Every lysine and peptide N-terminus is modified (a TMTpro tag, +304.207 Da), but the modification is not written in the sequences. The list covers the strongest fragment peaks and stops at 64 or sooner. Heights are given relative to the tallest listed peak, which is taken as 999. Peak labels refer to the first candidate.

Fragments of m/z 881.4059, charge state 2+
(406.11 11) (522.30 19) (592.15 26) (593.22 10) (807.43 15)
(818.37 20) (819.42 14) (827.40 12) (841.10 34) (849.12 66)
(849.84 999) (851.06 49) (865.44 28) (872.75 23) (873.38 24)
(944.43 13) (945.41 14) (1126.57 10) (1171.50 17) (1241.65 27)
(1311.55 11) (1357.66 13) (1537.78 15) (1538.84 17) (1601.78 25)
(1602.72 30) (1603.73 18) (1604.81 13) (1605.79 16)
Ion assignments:
818.37 → y8
819.42 → y8 iso1
First choice: M[Oxidation]QSYNPEGESSGR, probability 0.90
Matched intensity: 2%; Bond coverage: 1 of 12; From protein: DNA-directed RNA polymerase II subunit GRINL1A (Polr2m, Q6P6I6); Taxon: Mus musculus; Neutral mass: 1760.797 Da; Stretches of unproven order: M1-N5, P6-R13

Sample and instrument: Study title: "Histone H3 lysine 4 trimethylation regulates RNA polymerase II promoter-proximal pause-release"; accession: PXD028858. Taxon: Mus musculus. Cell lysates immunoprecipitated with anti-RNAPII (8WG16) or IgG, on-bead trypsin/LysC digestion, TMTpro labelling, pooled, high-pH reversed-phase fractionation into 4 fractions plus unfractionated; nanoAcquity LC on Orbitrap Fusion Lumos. Sample conditions: strain: E14 embryonic stem cells, DPY30-mAID; material: cells; extract: immunoprecipitate; mixed conditions: vehicle (DMSO) 0 h and auxin 8 h; anti-RNA polymerase II and IgG control pull-downs. Enzyme used for proteolysis: trypsin. Spectra were acquired by CID fragmentation; the instrument was Orbitrap Fusion Lumos. Fragment masses are of low resolution, good to about 0.5 m/z.